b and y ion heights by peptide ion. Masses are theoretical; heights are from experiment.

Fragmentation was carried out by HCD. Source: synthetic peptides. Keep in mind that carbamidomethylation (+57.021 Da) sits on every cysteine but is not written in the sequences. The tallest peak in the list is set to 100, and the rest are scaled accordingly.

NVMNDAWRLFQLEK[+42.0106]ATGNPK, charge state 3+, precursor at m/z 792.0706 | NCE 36
-----
> (147.113,23.0%) (y1+)
> (214.119,48.0%) (b2+)
> (244.166,100.0%) (y2+)
> (345.159,9.0%) (b3+)
> (358.208,11.0%) (y3+)
> (415.230,19.0%) (y4+)
> (516.278,27.0%) (y5+)
> (587.315,22.0%) (y6+)
> (757.420,19.0%) (y7+)
> (772.433,3.0%) (y13++)
> (865.473,11.0%) (y14++)
> (886.463,18.0%) (y8+)
> (900.991,14.0%) (y15++)
> (958.505,4.0%) (y16++)
> (999.547,12.0%) (y9+)
> (1015.526,13.0%) (y17++)
> (1081.047,22.0%) (y18++)
> (1274.674,4.0%) (y11+)
-----

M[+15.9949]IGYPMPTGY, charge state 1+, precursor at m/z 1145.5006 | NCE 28
-----
> (261.127,11.0%) (b2+)
> (318.148,19.0%) (b3+)
> (340.150,3.0%) (y3+)
> (437.203,100.0%) (y4+)
> (481.212,18.0%) (b4+)
> (568.244,6.0%) (y5+)
> (578.264,6.0%) (b5+)
> (665.296,92.0%) (y6+)
> (709.305,22.0%) (b6+)
> (828.360,11.0%) (y7+)
> (885.381,8.0%) (y8+)
> (907.405,3.0%) (b8+)
> (964.427,2.0%) (b9+)
-----

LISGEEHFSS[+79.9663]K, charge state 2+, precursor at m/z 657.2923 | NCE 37
-----
> (147.113,18.0%) (y1+)
> (227.175,100.0%) (b2+)
> (314.207,8.0%) (b3+)
> (548.212,8.0%) (y4+)
> (685.271,12.0%) (y5+)
> (814.313,8.0%) (y6+)
> (913.441,11.0%) (b8+)
> (1087.409,28.0%) (y9+)
-----

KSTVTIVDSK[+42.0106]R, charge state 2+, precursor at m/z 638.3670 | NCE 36
-----
> (175.119,17.0%) (y1+)
> (216.134,11.0%) (b2+)
> (317.182,5.0%) (b3+)
> (345.224,5.0%) (y2+)
> (416.250,4.0%) (b4+)
> (432.257,59.0%) (y3+)
> (517.298,2.0%) (b5+)
> (547.283,19.0%) (y4+)
> (630.382,1.0%) (b6+)
> (646.352,45.0%) (y5+)
> (759.436,41.0%) (y6+)
> (844.477,2.0%) (b8+)
> (860.484,100.0%) (y7+)
> (959.552,34.0%) (y8+)
> (1060.600,45.0%) (y9+)
> (1147.632,62.0%) (y10+)
-----